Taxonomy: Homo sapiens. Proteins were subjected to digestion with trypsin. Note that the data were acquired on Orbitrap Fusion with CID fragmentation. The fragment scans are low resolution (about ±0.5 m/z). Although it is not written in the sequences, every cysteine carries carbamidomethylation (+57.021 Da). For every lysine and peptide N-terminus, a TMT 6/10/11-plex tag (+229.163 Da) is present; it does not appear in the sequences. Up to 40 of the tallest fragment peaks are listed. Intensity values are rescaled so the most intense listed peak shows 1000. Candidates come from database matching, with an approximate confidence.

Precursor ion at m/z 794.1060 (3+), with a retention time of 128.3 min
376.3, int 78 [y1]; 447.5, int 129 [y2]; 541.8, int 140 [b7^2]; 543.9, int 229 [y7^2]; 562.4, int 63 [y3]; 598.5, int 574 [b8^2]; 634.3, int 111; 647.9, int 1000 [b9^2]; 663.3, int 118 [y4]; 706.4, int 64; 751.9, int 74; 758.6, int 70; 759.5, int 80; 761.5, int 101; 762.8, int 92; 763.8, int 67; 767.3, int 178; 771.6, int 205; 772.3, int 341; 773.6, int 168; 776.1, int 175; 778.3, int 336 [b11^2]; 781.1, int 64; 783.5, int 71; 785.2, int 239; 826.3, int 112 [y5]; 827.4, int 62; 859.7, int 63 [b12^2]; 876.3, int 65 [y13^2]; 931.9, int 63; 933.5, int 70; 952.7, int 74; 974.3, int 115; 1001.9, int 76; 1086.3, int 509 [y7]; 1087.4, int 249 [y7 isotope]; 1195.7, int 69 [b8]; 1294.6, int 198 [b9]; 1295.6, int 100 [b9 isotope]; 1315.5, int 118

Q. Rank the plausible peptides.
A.
- RMLPPEELVPYYTDAK [0.99]

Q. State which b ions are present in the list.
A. b7, b8, b9, b11 and b12.

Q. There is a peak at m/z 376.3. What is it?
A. For m/z 376.3, the assignment is y1: the last residue (K), charge 1+.

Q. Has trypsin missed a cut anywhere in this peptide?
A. Missed cleavages: 1; C-terminal to R1.